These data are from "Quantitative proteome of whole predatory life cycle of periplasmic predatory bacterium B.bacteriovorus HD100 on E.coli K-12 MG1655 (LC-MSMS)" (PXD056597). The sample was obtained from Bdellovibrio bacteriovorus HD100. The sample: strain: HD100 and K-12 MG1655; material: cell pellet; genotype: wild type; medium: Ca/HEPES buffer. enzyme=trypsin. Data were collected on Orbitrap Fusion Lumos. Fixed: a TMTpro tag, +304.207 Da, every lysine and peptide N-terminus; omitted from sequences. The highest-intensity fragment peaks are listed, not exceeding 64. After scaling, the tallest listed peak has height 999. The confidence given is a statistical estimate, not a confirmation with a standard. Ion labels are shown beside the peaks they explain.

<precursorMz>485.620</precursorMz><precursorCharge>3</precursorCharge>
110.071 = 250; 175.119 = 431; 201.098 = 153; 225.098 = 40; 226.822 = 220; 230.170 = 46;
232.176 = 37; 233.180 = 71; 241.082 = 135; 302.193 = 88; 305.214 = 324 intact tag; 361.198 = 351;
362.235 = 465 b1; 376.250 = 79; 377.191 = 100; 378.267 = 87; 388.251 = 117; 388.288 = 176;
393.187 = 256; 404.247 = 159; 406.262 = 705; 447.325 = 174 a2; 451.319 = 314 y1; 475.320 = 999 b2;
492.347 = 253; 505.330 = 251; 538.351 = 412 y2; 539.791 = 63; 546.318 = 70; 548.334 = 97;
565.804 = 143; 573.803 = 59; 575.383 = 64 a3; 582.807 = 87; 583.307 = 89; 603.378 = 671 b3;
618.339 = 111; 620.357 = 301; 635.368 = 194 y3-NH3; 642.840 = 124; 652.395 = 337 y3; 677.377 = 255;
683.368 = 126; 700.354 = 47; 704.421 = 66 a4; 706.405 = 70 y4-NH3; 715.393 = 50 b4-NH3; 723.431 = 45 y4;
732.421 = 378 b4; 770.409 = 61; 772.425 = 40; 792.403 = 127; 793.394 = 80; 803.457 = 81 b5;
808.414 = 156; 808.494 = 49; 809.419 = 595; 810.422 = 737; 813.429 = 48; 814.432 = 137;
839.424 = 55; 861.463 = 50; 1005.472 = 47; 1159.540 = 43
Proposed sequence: GLQEANSK
Match confidence: near certain
Modifications: only the fixed ones | Elemental formula: C50[13C]14H109N13[15N]4O20 | Theoretical neutral mass: 1453.8386 Da | Matched intensity: 37%